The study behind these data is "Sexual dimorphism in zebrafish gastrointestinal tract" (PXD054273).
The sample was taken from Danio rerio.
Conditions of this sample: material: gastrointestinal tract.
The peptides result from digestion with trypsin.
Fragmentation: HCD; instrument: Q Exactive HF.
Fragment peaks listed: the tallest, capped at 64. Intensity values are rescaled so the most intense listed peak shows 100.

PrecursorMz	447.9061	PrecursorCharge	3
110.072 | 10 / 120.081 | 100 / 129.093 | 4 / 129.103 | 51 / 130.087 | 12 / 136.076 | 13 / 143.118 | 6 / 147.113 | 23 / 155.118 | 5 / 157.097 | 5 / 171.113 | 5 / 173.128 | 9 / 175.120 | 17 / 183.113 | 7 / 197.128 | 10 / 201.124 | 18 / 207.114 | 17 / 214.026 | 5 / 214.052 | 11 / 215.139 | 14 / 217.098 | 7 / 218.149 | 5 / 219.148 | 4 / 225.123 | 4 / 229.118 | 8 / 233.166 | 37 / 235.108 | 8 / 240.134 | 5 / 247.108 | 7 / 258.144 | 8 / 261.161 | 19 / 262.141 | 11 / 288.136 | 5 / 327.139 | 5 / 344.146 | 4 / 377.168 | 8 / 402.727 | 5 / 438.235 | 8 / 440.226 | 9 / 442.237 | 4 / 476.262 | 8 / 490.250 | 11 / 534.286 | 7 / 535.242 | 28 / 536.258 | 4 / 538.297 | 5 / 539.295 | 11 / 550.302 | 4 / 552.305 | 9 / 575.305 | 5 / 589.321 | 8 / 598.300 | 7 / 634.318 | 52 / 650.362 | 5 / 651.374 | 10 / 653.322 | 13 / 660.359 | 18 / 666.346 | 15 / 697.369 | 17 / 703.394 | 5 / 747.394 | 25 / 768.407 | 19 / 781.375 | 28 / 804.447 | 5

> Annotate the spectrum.
y1 +K (147.113), y2 +A (218.149), y5 +EEV (575.305), y6 +K (703.394), y7 +T (804.447), y7++ (402.727), y8++ +F (476.262), b10++ (598.300), y1-H2O (129.103), y1-NH3 (130.087), y2-NH3 (201.124), precursor-NH3+++ (442.237), immonium F (120.081), immonium Y (136.076)

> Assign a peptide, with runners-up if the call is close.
{"QYVFTKEEVAK": "99%"}

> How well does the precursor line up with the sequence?
Error in ppm: -0.9 (calculated m/z 447.9065).

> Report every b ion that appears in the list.
b10.

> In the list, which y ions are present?
y1, y2, y5, y6, y7 and y8.